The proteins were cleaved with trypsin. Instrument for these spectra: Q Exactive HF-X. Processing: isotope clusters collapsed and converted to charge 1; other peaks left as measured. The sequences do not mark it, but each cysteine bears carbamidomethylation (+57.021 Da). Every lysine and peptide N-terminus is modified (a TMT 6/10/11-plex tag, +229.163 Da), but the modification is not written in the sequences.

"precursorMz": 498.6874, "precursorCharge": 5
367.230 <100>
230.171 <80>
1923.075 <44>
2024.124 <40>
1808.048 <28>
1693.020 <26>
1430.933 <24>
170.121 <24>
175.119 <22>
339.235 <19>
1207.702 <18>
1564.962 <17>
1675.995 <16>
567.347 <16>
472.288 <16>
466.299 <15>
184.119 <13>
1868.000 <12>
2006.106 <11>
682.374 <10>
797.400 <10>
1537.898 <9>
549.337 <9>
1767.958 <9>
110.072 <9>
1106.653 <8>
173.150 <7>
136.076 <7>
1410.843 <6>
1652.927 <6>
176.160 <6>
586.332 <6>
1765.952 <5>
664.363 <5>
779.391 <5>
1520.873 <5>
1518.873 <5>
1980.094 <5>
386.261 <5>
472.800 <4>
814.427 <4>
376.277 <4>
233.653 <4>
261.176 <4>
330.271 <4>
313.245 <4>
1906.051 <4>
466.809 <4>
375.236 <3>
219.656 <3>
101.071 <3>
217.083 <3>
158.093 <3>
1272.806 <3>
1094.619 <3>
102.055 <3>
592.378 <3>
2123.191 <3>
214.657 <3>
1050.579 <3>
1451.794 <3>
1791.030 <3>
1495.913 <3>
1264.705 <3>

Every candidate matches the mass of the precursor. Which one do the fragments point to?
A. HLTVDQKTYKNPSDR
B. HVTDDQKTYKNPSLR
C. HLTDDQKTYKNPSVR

B
How many b and y ions match? 4 for A, 19 for B and 4 for C.

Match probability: 99%
Interpreted peaks: 175.119 -> y1 | 375.236 -> y3 | 472.288 -> y4 | 586.332 -> y5 | 1106.653 -> y7 | 1207.702 -> y8 | 1564.962 -> y9 | 1693.020 -> y10 | 1808.048 -> y11 | 1923.075 -> y12 | 2024.124 -> y13 | 2123.191 -> y14 | 367.230 -> b1 | 184.119 -> b1++ | 466.299 -> b2 | 233.653 -> b2++ | 567.347 -> b3 | 682.374 -> b4 | 797.400 -> b5 | 158.093 -> y1-NH3 | 1675.995 -> y10-NH3 | 1791.030 -> y11-NH3 | 1906.051 -> y12-NH3 | 2006.106 -> y13-H2O | 549.337 -> b3-H2O | 664.363 -> b4-H2O | 779.391 -> b5-H2O | 1264.705 -> b7-H2O | 339.235 -> a1 | 217.083 -> internal TD | 101.071 -> Q immonium | 110.072 -> H immonium | 136.076 -> Y immonium | 230.171 -> cleaved tag